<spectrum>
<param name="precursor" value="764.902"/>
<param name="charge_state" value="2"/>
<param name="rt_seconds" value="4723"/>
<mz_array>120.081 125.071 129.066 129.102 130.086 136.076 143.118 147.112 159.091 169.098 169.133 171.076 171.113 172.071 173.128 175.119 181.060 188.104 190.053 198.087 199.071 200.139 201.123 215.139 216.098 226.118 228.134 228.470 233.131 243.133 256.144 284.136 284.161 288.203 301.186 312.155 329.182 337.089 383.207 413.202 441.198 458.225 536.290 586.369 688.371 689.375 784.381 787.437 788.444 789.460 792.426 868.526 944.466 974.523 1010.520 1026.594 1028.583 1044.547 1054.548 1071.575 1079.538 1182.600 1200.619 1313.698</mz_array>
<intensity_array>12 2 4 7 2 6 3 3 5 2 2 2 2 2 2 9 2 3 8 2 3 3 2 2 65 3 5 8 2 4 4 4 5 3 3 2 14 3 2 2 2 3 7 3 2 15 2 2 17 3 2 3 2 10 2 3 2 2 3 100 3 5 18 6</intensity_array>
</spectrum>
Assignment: TNIEPWVCANIIR, confident, 99%
Modifications: none
Formula: C68H109N19O19S
Explained intensity: 72%
Protein match: S1 RNA-binding domain-containing protein 1 (SRBD1, Q8N5C6)
Position in protein: 222-234
Protein's organism: Homo sapiens
Neutral mass: 1527.789 Da
Interpreted peaks: 159.091 imm(W) | 175.119 y1 | 188.104 a2 | 198.087 b2-H2O | 199.071 b2-NH3 | 200.139 int NI-CO | 215.139 int IE-CO | 216.098 b2 | 228.134 int NI | 243.133 int IE | 288.203 y2 | 301.186 a3 | 312.155 b3-NH3 | 329.182 b3 | 383.207 int PWV | 441.198 b4-NH3 | 458.225 b4 | 536.290 y9²⁺ | 586.369 y5 | 689.375 y6 | 788.444 y7 | 974.523 y8 | 1054.548 y9-NH3 | 1071.575 y9 | 1182.600 y10-H2O | 1200.619 y10 | 1313.698 y11

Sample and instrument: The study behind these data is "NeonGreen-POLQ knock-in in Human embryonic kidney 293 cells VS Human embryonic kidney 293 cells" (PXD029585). Species sampled: Homo sapiens. Recorded for this sample: strain: HEK-293T; material: nuclear extract; extract: mNeonGreen-Trap immunoprecipitation. Proteins were cut into peptides with trypsin. Which instrument and fragmentation? Orbitrap Exploris 480 and HCD.